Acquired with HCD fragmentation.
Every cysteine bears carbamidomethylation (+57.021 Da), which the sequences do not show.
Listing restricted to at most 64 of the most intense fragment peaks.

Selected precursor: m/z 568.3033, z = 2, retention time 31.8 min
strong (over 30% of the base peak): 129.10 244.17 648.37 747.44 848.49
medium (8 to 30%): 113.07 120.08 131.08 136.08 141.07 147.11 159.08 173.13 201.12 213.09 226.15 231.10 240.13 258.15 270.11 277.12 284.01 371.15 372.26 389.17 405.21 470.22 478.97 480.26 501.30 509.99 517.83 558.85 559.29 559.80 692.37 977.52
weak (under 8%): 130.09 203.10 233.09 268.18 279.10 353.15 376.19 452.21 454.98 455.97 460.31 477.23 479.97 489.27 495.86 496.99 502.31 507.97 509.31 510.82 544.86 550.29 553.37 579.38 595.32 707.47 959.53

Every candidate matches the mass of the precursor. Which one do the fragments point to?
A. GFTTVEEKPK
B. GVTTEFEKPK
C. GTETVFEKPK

Option C, GTETVFEKPK.

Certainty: almost certain, 99%
Fragment ions:
m/z 147.11: y(1)+
m/z 244.17: y(2)+
m/z 372.26: y(3)+
m/z 501.30: y(4)+
m/z 648.37: y(5)+
m/z 747.44: y(6)+
m/z 848.49: y(7)+
m/z 977.52: y(8)+
m/z 489.27: y(8)++
m/z 159.08: b(2)+
m/z 389.17: b(4)+
m/z 129.10: y(1)-H2O+
m/z 130.09: y(1)-NH3+
m/z 226.15: y(2)-H2O+
m/z 959.53: y(8)-H2O+
m/z 480.26: y(8)-H2O++
m/z 141.07: b(2)-H2O+
m/z 270.11: b(3)-H2O+
m/z 371.15: b(4)-H2O+
m/z 470.22: b(5)-H2O+
m/z 131.08: a(2)+
m/z 559.29: prec-H2O++
m/z 559.80: prec-NH3++
m/z 173.13: int TV-CO
m/z 201.12: int TV
m/z 203.10: int TE-CO
m/z 213.09: int TE-H2O
m/z 231.10: int TE
m/z 240.13: int EK-H2O
m/z 258.15: int EK
m/z 277.12: int FE
m/z 376.19: int VFE
m/z 405.21: int FEK
m/z 477.23: int ETVF
m/z 120.08: F immonium